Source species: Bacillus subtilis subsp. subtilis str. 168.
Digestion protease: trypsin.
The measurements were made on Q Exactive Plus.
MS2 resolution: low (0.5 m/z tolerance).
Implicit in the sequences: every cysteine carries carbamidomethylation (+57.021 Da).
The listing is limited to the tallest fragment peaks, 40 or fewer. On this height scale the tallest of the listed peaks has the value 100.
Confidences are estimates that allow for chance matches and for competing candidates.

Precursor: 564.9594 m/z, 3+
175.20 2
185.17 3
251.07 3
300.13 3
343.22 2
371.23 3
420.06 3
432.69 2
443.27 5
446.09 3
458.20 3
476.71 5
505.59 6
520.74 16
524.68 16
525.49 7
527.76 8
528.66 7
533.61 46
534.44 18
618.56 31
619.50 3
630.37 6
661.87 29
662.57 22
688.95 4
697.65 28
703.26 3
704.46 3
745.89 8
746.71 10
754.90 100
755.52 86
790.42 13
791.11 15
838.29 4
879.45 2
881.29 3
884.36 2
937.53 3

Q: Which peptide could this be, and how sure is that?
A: {"LADASGNLLAHPSNQGK": 0.99}

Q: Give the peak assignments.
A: 185.17: b2+ | 300.13: b3+ | 371.23: b4+ | 446.09: y4+ | 458.20: b5+ | 533.61: y5+ | 534.44: y5+ M+1 | 618.56: y12++ | 630.37: y6+ | 661.87: y13++ | 697.65: y14++ | 746.71: y15-NH3++ | 754.90: y15++ | 790.42: y16++ | 838.29: y8+

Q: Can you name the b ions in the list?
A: b2, b3, b4 and b5.

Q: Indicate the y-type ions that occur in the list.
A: y4, y5, y6, y8, y12, y13, y14, y15 and y16.

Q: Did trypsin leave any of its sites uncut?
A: No missed sites.

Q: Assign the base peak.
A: The peak at m/z 754.90 comes from y15++, that is, the last 15 residues (DASGNLLAHPSNQGK), charge 2+.